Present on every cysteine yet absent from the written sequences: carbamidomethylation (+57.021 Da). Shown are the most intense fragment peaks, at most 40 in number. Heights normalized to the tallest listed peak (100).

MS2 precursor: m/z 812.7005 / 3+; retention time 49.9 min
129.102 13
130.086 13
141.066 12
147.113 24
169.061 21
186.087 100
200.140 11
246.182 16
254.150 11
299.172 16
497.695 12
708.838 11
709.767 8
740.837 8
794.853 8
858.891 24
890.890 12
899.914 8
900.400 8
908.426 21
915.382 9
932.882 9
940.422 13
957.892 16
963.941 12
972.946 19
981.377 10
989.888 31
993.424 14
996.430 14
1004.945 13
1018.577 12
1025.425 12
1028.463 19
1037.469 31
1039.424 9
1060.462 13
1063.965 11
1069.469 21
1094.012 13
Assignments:
- y1 +K, 147.113
- y2 +V, 246.182
- y8, 1018.577
- y15(2+), 890.890
- y16(2+) +V, 940.422
- y17(2+) +E, 1004.945
- y18(2+) +E, 1069.469
- b2 +AN, 186.087
- b3 +I, 299.172
- y1-18, 129.102
- y1-17, 130.086
- y15-64(2+), 858.891
- y16-64(2+), 908.426
- y17-64(2+), 972.946
- y17-17(2+), 996.430
- y18-64(2+), 1037.469
- y18-18(2+), 1060.462
- b2-17, 169.061
Rank 1: ANIEEVGAGDM[+15.9949]YNPWYNVLVK plus a calcium ion in place of two protons (+37.947 Da), site not determined, tentative
Neutral mass: 2435.080 Da

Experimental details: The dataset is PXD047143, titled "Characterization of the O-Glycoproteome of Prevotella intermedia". The biological source of the sample is Prevotella intermedia ATCC 25611 = DSM 20706. Recorded for this sample: strain: ATCC 25611. enzyme=trypsin. Measurements were performed with Orbitrap Fusion Lumos as the instrument.